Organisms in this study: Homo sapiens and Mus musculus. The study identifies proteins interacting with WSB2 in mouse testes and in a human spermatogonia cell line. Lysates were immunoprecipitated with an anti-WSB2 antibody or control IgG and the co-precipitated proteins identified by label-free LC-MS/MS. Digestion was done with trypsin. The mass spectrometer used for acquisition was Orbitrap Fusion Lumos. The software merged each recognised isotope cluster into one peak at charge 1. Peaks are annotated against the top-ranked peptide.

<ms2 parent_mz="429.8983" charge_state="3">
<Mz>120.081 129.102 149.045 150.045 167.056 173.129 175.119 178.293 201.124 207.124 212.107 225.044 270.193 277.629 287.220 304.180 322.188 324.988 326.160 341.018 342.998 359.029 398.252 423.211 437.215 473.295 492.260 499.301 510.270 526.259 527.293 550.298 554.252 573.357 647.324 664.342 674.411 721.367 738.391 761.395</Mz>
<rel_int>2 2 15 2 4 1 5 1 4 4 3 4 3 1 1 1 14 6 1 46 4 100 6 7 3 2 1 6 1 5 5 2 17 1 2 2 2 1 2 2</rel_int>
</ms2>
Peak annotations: y1 +R (175.119) | y2 +F (322.188) | y3 +D (437.215) | y4 +L (550.298) | y5 +N (664.342) | y6 +P (761.395) | b2 +RL (270.193) | b3 +Q (398.252) | b4 +E (527.293) | b6 +PN (738.391) | y2-H2O (304.180) | b4-NH3 (510.270) | b6-NH3 (721.367) | a4 (499.301) | imm(F) (120.081)
Possible identities: {"RLQEPNLDFR": 0.99}
Elemental formula: C56H90N18O17
Precursor error: -0.0 ppm
Explained intensity: 19%
Cleavages seen: 8 of 9
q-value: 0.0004
Species: Mus musculus
Order taken from the database: R1-L2